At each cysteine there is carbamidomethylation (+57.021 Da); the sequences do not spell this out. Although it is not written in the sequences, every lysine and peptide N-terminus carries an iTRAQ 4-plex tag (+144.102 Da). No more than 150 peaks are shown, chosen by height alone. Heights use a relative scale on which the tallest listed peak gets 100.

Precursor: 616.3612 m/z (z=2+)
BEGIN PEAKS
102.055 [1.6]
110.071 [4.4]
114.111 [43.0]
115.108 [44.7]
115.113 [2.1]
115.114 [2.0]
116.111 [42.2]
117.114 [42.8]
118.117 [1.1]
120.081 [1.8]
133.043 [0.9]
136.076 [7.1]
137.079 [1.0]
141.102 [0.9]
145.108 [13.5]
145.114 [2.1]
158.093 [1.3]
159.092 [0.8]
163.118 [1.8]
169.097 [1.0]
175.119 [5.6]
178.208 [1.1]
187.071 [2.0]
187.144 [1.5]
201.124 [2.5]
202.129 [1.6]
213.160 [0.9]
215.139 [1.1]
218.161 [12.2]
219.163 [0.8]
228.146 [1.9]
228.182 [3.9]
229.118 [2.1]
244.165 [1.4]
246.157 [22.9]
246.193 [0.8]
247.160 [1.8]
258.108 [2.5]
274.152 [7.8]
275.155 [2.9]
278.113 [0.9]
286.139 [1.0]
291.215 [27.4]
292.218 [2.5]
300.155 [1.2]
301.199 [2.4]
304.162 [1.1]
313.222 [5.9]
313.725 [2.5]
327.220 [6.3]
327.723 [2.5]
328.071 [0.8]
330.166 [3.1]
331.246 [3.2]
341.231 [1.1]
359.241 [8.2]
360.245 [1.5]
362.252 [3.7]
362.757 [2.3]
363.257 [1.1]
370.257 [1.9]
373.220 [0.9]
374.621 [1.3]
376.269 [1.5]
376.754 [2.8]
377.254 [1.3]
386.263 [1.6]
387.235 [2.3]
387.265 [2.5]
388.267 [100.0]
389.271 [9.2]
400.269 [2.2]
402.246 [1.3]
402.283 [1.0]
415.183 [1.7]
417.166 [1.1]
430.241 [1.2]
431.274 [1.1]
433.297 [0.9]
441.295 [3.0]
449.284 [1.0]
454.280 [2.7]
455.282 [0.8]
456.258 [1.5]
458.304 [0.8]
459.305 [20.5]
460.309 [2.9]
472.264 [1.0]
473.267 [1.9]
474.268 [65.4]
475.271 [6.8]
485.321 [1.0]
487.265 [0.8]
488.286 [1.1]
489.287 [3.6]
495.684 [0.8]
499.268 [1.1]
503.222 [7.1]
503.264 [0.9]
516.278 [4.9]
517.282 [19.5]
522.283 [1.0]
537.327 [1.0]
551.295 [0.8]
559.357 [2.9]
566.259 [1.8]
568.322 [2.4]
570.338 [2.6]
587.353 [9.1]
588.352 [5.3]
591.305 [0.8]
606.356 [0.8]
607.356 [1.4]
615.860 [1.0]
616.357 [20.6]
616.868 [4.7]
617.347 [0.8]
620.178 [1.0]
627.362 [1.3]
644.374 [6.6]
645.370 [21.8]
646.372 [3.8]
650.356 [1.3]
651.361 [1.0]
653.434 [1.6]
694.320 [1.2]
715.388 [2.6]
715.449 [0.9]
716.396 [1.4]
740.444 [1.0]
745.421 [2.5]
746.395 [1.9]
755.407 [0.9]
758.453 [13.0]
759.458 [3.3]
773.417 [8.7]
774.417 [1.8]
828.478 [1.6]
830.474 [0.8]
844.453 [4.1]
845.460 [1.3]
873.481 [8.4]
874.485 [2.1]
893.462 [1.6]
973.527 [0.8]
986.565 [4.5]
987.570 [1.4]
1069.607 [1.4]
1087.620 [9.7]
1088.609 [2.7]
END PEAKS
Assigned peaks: y1+ +K (291.215) | y2+ +P (388.267) | y3+ +A (459.305) | y5+ +GE (645.370) | y6+ +I (758.453) | y7+ +D (873.481) | y8+ +I (986.565) | b1+ +T (246.157) | b2+ +I (359.241) | b3+ +D (474.268) | b4+ +I (587.353) | b5+ +G (644.374) | b6+ +E (773.417) | b7+ +A (844.453) | y2-H2O+ (370.257) | y3-H2O+ (441.295) | y4-H2O+ (570.338) | y5-H2O+ (627.362) | y6-H2O+ (740.444) | b2-H2O+ (341.231) | b3-H2O+ (456.258) | b6-H2O+ (755.407) | a1+ (218.161) | a2+ (331.246) | a4+ (559.357) | a6+ (745.421) | precursor-H2O++ (607.356) | precursor++ (616.357) | int(AP-CO) (141.102) | int(AP) (169.097) | int(GE) (187.071) | int(ID-CO) (201.124) | int(ID) (229.118) | int(GEA) (258.108) | int(DIG) (286.139) | int(IGE) (300.155) | int(DIGE) (415.183) | immonium E (102.055) | cleaved tag (145.108) | tag reporter (114.111) | tag reporter (115.108) | tag reporter (115.113) | tag reporter (115.114) | tag reporter (116.111) | tag reporter (117.114) | tag reporter iso1 (118.117) | a1+ iso1 (219.163) | b1+ iso1 (247.160) | y1+ iso1 (292.218) | b2+ iso1 (360.245) | y2+ iso1 (389.271) | y3+ iso1 (460.309) | b3+ iso1 (475.271) | b4+ iso1 (588.352) | y5+ iso1 (646.372) | y6+ iso1 (759.458) | b6+ iso1 (774.417) | b7+ iso1 (845.460) | y7+ iso1 (874.485) | y8+ iso1 (987.570)
Candidate peptides: {"TIDIGEAPK": "99%"}
Elemental formula: C49[13C]6H94N12[15N]2O17
Calculated monoisotopic mass: 1230.7063 Da
Mass error: +1.2 ppm
Backbone bonds with an ion: 8 of 8
Protein's organism: Mus musculus
Neutral mass: 1230.708 Da
Residues the ladder does not order: none

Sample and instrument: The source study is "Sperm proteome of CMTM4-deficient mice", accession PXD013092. Sample organism: Mus musculus. Protease: trypsin. Note that the instrument was Q Exactive.